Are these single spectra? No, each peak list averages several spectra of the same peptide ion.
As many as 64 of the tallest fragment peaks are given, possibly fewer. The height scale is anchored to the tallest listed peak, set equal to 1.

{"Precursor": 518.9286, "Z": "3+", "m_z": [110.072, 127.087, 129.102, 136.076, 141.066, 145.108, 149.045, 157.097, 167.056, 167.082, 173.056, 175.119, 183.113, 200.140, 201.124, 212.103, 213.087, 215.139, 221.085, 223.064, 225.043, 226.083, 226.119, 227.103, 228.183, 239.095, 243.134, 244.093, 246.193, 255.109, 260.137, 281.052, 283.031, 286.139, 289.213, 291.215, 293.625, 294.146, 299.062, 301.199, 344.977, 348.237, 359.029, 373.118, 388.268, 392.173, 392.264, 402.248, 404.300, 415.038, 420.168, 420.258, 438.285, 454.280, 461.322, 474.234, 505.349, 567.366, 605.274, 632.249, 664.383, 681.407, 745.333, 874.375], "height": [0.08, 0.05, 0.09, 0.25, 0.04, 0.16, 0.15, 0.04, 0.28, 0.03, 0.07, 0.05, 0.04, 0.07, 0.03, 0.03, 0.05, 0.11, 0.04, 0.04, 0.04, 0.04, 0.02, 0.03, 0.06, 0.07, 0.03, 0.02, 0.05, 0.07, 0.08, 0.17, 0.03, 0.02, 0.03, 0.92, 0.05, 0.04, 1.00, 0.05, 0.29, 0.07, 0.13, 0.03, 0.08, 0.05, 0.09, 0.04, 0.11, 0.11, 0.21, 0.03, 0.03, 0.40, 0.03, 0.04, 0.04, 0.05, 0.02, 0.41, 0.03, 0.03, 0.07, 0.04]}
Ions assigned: 291.215 [y1]; 454.280 [y2]; 567.366 [y3]; 681.407 [y4]; 260.137 [b1]; 420.168 [b2]; 632.249 [b4]; 745.333 [b5]; 874.375 [b6]; 664.383 [y4-NH3]; 392.173 [a2]; 373.118 [int. C[Carbamidomethyl]PD]; 136.076 [immonium Y]; 145.108 [whole tag]
Potential peptides:
  [iTRAQ4plex]-DC[Carbamidomethyl]PDLENLYK[iTRAQ4plex]: 0.99
Modifications: an iTRAQ 4-plex tag on the N-terminus, carbamidomethylation on C2 and an iTRAQ 4-plex tag on K10; Molecular formula: C62[13C]6H107N15[15N]2O22S; Theoretical neutral mass: 1553.7639 Da; Share of listed intensity explained: 39%; Backbone bonds with an ion: 8 of 9; Order not fixed by the main ion series: P3-D4

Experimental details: The sample is from Plasmodium falciparum. For these spectra the fragmentation method was HCD.